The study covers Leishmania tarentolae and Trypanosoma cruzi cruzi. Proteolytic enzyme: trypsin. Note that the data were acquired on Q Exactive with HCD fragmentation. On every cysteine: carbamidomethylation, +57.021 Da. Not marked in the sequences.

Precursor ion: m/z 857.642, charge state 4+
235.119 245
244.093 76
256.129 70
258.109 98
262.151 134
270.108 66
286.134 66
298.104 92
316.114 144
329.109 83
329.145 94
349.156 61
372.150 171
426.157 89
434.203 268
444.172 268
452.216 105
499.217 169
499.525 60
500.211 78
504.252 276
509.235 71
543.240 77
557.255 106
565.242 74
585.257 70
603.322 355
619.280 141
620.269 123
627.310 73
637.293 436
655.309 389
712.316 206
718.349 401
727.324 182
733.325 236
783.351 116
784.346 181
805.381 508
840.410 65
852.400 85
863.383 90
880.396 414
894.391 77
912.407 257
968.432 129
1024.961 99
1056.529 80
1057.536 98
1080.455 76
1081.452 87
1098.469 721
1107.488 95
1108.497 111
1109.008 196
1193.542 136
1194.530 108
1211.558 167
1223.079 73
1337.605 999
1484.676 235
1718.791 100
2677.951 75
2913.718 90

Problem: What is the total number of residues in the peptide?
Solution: A total of 33 residues.

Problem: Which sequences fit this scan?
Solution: ADQGPSVGAEADLPASENPHFPTGNYSDVNQSR [confident, 99%]

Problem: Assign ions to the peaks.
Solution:
262.151  y2
504.252  y4
603.322  y5
718.349  y6
805.381  y7
968.432  y8
1337.605  y12
1484.676  y13
1718.791  y15
1024.961  y18++
1109.008  y20++
1223.079  y22++
372.150  b4
655.309  b7
712.316  b8
783.351  b9
912.407  b10
1098.469  b12
1211.558  b13
298.104  b3-NH3
637.293  b7-H2O
894.391  b10-H2O
1080.455  b12-H2O
1081.452  b12-NH3
1193.542  b13-H2O
1194.530  b13-NH3
627.310  a7
235.119  int PH
244.093  int DQ
256.129  int PAS
258.109  int GAE
316.114  int EAD
329.145  int DVN
499.217  int PASEN
620.269  int PTGNYS

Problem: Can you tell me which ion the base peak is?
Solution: mz=1337.605; ion=y12; description=the last 12 residues (PTGNYSDVNQSR), charge 1+

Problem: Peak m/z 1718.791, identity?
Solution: m/z 1718.791 is assigned as y15, that is, the last 15 residues (PHFPTGNYSDVNQSR), charge 1+.

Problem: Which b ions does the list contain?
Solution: b4, b7, b8, b9, b10, b12 and b13.